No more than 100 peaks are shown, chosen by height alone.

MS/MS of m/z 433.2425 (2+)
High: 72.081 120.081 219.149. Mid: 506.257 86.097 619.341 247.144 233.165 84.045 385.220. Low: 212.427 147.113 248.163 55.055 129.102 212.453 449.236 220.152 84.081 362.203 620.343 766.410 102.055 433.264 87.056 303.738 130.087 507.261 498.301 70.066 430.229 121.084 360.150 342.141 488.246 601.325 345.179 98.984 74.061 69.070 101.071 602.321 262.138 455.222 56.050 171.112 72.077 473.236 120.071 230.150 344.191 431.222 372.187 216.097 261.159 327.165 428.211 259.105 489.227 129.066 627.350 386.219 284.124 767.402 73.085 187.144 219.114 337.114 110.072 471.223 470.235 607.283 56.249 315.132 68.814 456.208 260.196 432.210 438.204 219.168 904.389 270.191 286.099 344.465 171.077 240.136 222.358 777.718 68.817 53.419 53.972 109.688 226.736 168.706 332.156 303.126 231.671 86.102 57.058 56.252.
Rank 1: VFIGSNTK
Reliability: 99%
Alternatives: none in contention
Mods: none | Formula: C39H64N10O12 | Calculated mass: 864.4705 Da | Backbone bonds with an ion: 7 of 7 | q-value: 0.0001 | Protein match: Bifunctional protein GlmU (glmU, A0ABN9YRC3) | Location: 401-408 | Species: Fructobacillus tropaeoli | Observed mass: 864.470 Da | Order taken from the database: none
Ion assignments: V immonium (72.08), V immonium iso1 (73.09), T immonium (74.06), K-NH3 immonium (84.08), L/I immonium (86.10), N immonium (87.06), F immonium (120.08), F immonium iso1 (121.08), y1-H2O (129.10), y1-NH3 (130.09), y1 (147.11), internal IG (171.11), internal NT (216.10), a2 (219.15), a2 iso1 (220.15), y2-H2O (230.15), internal FI-CO (233.17), b2 (247.14), y2 (248.16), internal GSN (259.11), internal FI (261.16), y3-H2O (344.19), y3-NH3 (345.18), internal GSNT (360.15), y3 (362.20), internal IGSN (372.19), y4-H2O (431.22), y4 (449.24), y5-H2O (488.25), y5-NH3 (489.23), y5 (506.26), y5 iso1 (507.26), y6-H2O (601.33), y6 (619.34), y6 iso1 (620.34), y7 (766.41)
Likely co-fragmented peptide: RIDIEQNPADK, 3+, precursor 433.56. Ions: y2 (262.14), b2 (270.19), b3 (385.22), y4 (430.23), b4 (498.30), b5 (627.35)

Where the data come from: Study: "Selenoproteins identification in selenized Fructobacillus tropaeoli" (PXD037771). Species sampled: Fructobacillus tropaeoli. Recorded for this sample: strain: CRL 2034; material: cell-free extract; medium: MRSf; time: 24 h growth; extract: size-exclusion chromatography selenium peak fraction, trypsin digest. The sample was digested using trypsin. Which instrument and fragmentation? Q Exactive HF and HCD.